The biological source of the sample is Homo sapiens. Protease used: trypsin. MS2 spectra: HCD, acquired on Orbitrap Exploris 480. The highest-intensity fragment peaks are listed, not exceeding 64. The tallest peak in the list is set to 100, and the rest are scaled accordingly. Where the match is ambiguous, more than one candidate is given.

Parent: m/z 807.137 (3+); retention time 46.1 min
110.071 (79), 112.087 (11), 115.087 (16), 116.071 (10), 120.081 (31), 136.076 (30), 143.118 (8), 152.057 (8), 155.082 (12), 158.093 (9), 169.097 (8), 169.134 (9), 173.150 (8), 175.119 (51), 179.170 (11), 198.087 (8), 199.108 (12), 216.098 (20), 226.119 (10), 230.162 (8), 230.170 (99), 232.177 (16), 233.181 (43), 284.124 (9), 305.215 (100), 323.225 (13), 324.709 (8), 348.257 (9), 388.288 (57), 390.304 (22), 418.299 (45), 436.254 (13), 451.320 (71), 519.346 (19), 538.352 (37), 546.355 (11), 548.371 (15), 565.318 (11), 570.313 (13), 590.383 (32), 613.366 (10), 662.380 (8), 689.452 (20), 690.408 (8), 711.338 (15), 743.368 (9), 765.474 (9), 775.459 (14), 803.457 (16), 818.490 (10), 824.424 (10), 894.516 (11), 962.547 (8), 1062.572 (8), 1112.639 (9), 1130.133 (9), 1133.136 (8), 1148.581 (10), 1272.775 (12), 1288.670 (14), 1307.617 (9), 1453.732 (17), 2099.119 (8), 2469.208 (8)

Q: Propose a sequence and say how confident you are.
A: [+304.2071]-LTAVEGSMK[+304.2071]ENISK[+304.2071] (prob. 0.99)

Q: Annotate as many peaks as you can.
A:
mz,ion
451.320,y1 +K[+304.2071]
538.352,y2 +S
765.474,y4 +NI
894.516,y5 +E
418.299,b1 +[+304.2071]-L
519.346,b2 +T
590.383,b3 +A
689.452,b4 +V
818.490,b5 +E
962.547,b7 +GS
390.304,a1
305.215,whole tag